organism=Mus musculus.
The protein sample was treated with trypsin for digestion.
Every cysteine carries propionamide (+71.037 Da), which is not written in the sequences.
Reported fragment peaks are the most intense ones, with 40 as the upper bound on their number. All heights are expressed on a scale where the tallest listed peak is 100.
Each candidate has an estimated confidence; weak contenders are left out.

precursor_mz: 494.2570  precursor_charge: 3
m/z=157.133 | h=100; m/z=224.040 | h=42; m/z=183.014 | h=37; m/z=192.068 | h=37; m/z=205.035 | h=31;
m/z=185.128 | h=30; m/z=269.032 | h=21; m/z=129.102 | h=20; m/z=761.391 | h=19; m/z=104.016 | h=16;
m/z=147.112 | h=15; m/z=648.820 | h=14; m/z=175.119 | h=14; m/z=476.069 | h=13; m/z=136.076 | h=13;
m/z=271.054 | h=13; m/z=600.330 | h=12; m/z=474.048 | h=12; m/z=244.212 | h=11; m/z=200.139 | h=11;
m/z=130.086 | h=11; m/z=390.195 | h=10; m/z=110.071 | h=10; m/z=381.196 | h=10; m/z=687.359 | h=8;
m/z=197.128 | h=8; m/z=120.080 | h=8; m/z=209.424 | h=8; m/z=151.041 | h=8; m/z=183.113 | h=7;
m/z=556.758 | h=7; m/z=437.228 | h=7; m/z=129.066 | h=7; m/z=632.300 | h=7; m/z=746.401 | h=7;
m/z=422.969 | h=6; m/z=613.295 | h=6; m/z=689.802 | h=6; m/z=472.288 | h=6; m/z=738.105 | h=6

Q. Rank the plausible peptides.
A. ALALNCHSPINEK
Est. probability: 99%

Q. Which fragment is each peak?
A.
imm(H)	110.071
y1-18	129.102
y1-17	130.086
y1	147.112
a2	157.133
b2	185.128
y3	390.195
y9^2	556.758
y5	600.330
y10^2	613.295
y11^2	648.820
y6	687.359

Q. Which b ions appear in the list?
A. b2.

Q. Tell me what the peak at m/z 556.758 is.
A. The signal at m/z 556.758 corresponds to y9^2, namely the last 9 residues (NCHSPINEK), charge 2+.

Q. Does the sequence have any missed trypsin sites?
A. Zero missed sites.

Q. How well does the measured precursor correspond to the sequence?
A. m/z (calc) = 494.2574; error = -0.8 ppm.